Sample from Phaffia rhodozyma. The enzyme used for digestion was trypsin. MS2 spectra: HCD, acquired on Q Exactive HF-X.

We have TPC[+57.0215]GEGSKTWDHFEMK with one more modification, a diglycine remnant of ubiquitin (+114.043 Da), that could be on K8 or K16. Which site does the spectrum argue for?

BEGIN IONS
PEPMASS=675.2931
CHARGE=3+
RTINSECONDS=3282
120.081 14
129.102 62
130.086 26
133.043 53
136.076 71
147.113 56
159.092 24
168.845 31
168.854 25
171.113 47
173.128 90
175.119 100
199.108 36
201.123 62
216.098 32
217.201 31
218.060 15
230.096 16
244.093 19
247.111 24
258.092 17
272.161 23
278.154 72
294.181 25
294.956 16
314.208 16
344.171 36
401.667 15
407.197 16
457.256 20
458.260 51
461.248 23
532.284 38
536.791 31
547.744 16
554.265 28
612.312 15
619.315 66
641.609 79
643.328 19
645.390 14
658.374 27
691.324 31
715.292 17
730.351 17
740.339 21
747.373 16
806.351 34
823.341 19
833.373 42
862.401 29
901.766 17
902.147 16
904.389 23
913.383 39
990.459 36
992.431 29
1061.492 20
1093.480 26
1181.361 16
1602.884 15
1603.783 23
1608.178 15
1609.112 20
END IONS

The assignment to K8 agrees with y1 at 147.113, y2 at 278.154 and y6 at 806.351, while the assignment to K16 does not. Modification site K8, peptide TPC[+57.0215]GEGSK[+114.0429]TWDHFEMK.

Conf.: 99%
Marked peaks: immonium F (120.081), y1-H2O (129.102), y1-NH3 (130.086), immonium C(cam) (133.043), y1 (147.113), immonium W (159.092), a2 (171.113), b2 (199.108), int GEG (244.093), y2 (278.154), y3 (407.197), y4 (554.265), y15^3+ (641.609), y5 (691.324), y11^2+ (740.339), y6 (806.351), y13^2+ (833.373), y14-H2O^2+ (904.389), y14^2+ (913.383), y7 (992.431), y8 (1093.480)